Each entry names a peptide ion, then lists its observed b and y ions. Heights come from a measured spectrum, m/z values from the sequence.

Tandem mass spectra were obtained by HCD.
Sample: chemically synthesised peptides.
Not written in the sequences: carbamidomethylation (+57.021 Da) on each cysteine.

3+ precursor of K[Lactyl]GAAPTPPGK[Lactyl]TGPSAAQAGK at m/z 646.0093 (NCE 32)
1) 138.09,105 [y3++]
2) 147.11,179 [y1]
3) 165.09,16 [b3++]
4) 202.12,72 [y4++]
5) 204.13,419 [y2]
6) 249.14,37 [b5++]
7) 258.14,314 [b2]
8) 275.17,202 [y3]
9) 329.18,970 [b3]
10) 348.19,67 [b7++]
11) 365.20,259 [y8++]
12) 393.71,79 [y9++]
13) 400.22,887 [b4]
14) 403.23,323 [y4]
15) 474.27,154 [y5]
16) 497.27,73 [b5]
17) 545.30,210 [y6]
18) 598.32,595 [b6]
19) 621.33,45 [y13++]
20) 632.34,39 [y7]
21) 669.85,1000 [y14++]
22) 696.36,40 [b14++]
23) 729.39,330 [y8]
24) 767.40,11 [b16++]
25) 768.90,37 [y16++]
26) 786.41,636 [y9]
27) 804.42,66 [y17++]
28) 831.43,26 [b17++]
29) 849.45,19 [b9]
30) 887.46,486 [y10]
31) 1049.56,64 [b10]
32) 1087.57,79 [y11]
33) 1144.60,185 [y12]
34) 1241.65,224 [y13]

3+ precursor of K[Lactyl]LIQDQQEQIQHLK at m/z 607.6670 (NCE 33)
1) 147.11,447 [y1]
2) 260.20,327 [y2]
3) 278.18,49 [b4++]
4) 314.21,1000 [b2]
5) 319.70,30 [y5++]
6) 335.69,98 [b5++]
7) 383.73,20 [y6++]
8) 397.26,631 [y3]
9) 399.72,62 [b6++]
10) 427.29,777 [b3]
11) 448.25,26 [y7++]
12) 463.75,52 [b7++]
13) 512.28,23 [y8++]
14) 525.31,498 [y4]
15) 528.27,58 [b8++]
16) 555.35,379 [b4]
17) 576.31,60 [y9++]
18) 633.83,158 [y10++]
19) 638.40,544 [y5]
20) 670.38,361 [b5]
21) 697.85,240 [y11++]
22) 754.40,403 [y12++]
23) 766.46,528 [y6]
24) 781.40,72 [b12++]
25) 798.44,125 [b6]
26) 810.94,150 [y13++]
27) 895.50,721 [y7]
28) 926.49,78 [b7]
29) 1023.56,296 [y8]
30) 1055.54,64 [b8]
31) 1151.62,92 [y9]
32) 1183.60,31 [b9]
33) 1266.64,399 [y10]
34) 1394.70,38 [y11]

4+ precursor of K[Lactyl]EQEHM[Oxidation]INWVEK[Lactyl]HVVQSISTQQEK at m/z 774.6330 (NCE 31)
1) 147.11,368 [y1]
2) 276.16,232 [y2]
3) 317.16,42 [y5++]
4) 330.17,444 [b2]
5) 362.67,159 [b5++]
6) 404.21,376 [y3]
7) 417.22,31 [y7++]
8) 436.18,343 [b6++]
9) 460.74,30 [y8++]
10) 492.73,107 [b7++]
11) 532.27,88 [y4]
12) 549.75,428 [b8++]
13) 574.30,62 [y10++]
14) 587.27,186 [b4]
15) 617.29,308 [b13+++]
16) 633.32,265 [y5]
17) 642.79,66 [b9++]
18) 650.31,27 [b14+++]
19) 683.34,173 [b15+++]
20) 692.32,74 [b10++]
21) 692.36,8 [y12++]
22) 704.70,29 [y17+++]
23) 720.35,1000 [y6]
24) 724.33,87 [b5]
25) 726.02,36 [b16+++]
26) 791.40,10 [y19+++]
27) 792.42,141 [y13++]
28) 833.44,63 [y7]
29) 856.94,245 [y14++]
30) 871.36,217 [b6]
31) 906.48,388 [y15++]
32) 920.47,400 [y8]
33) 922.79,106 [y22+++]
34) 925.43,33 [b13++]
35) 965.80,31 [y23+++]
36) 984.45,109 [b7]
37) 999.52,163 [y16++]
38) 1024.50,110 [b15++]
39) 1048.53,415 [y9]
40) 1056.54,156 [y17++]
41) 1088.53,112 [b16++]
42) 1098.49,242 [b8]
43) 1132.04,15 [b17++]
44) 1147.60,322 [y10]
45) 1246.66,157 [y11]
46) 1255.13,16 [y20++]
47) 1282.63,20 [b20++]
48) 1284.57,123 [b9]
49) 1319.65,85 [y21++]
50) 1383.68,16 [y22++]
51) 1383.72,90 [y12]
52) 1410.68,16 [b22++]
53) 1712.79,35 [b12]

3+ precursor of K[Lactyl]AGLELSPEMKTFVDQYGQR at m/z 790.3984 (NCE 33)
1) 175.12,362 [y1]
2) 272.16,1000 [b2]
3) 303.18,321 [y2]
4) 329.18,20 [b3]
5) 360.20,29 [y3]
6) 386.22,7 [b7++]
7) 442.27,12 [b4]
8) 571.31,16 [b5]
9) 679.36,57 [b12++]
10) 868.48,9 [b8]
11) 1012.48,90 [y8]

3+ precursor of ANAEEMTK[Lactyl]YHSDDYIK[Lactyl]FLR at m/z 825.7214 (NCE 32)
1) 175.12,207 [y1]
2) 186.09,1000 [b2]
3) 218.14,20 [y3++]
4) 257.12,302 [b3]
5) 288.20,60 [y2]
6) 374.74,13 [y5++]
7) 386.17,78 [b4]
8) 435.27,164 [y3]
9) 474.21,64 [b8++]
10) 515.21,27 [b5]
11) 571.30,6 [y8++]
12) 635.39,166 [y4]
13) 683.34,103 [y10++]
14) 747.30,7 [b7]
15) 748.47,76 [y5]
16) 764.88,159 [y11++]
17) 864.93,245 [y12++]
18) 911.53,170 [y6]
19) 915.46,158 [y13++]
20) 947.41,15 [b8]
21) 980.98,119 [y14++]
22) 1026.56,104 [y7]
23) 1045.50,235 [y15++]
24) 1110.02,122 [y16++]
25) 1141.59,120 [y8]
26) 1145.54,77 [y17++]
27) 1151.02,8 [b18++]
28) 1202.56,16 [y18++]
29) 1228.62,263 [y9]
30) 1365.68,198 [y10]
31) 1528.74,104 [y11]
32) 1728.86,7 [y12]
33) 1829.91,7 [y13]

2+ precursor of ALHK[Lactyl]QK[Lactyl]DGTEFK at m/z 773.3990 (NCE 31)
1) 147.11,911 [y1]
2) 185.13,6 [b2]
3) 294.18,1000 [y2]
4) 322.19,20 [b3]
5) 423.22,213 [y3]
6) 483.26,11 [b7++]
7) 512.75,15 [y8++]
8) 524.27,258 [y4]
9) 581.29,587 [y5]
10) 612.81,3 [y9++]
11) 681.34,885 [y10++]
12) 696.32,324 [y6]
13) 737.88,39 [y11++]
14) 896.44,352 [y7]
15) 1024.49,521 [y8]
16) 1224.61,749 [y9]
17) 1361.67,31 [y10]

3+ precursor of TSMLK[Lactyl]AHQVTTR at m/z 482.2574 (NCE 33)
1) 175.12,719 [y1]
2) 189.09,356 [b2]
3) 276.17,56 [y2]
4) 320.13,31 [b3]
5) 371.20,377 [y6++]
6) 377.21,250 [y3]
7) 406.72,192 [y7++]
8) 476.28,332 [y4]
9) 506.78,809 [y8++]
10) 563.32,678 [y9++]
11) 604.34,540 [y5]
12) 628.84,327 [y10++]
13) 633.33,105 [b5]
14) 672.36,178 [y11++]
15) 741.40,735 [y6]
16) 812.44,1000 [y7]
17) 1012.55,391 [y8]
18) 1125.64,55 [y9]

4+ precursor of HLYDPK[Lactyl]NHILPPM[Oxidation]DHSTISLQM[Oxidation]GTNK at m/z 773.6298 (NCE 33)
1) 147.11,136 [y1]
2) 181.61,72 [y3++]
3) 251.15,1000 [b2]
4) 261.16,132 [y2]
5) 362.20,43 [y3]
6) 414.21,88 [b3]
7) 419.22,69 [y4]
8) 529.24,420 [b4]
9) 539.26,484 [b8++]
10) 566.26,38 [y5]
11) 587.29,36 [b14+++]
12) 595.80,197 [b9++]
13) 632.97,43 [b15+++]
14) 634.64,32 [y17+++]
15) 652.34,223 [b10++]
16) 666.83,47 [y12++]
17) 694.32,63 [y6]
18) 695.67,53 [b17+++]
19) 733.36,45 [b18+++]
20) 762.37,34 [b19+++]
21) 807.40,78 [y7]
22) 822.91,32 [b13++]
23) 826.41,102 [b6]
24) 846.39,47 [y15++]
25) 855.09,152 [y22+++]
26) 894.43,199 [y8]
27) 894.92,292 [y16++]
28) 940.45,279 [b7]
29) 947.79,61 [y24+++]
30) 951.46,114 [y17++]
31) 1007.52,83 [y9]
32) 1077.51,90 [b8]
33) 1108.57,109 [y10]
34) 1190.60,38 [b9]
35) 1195.60,148 [y11]
36) 1303.68,85 [b10]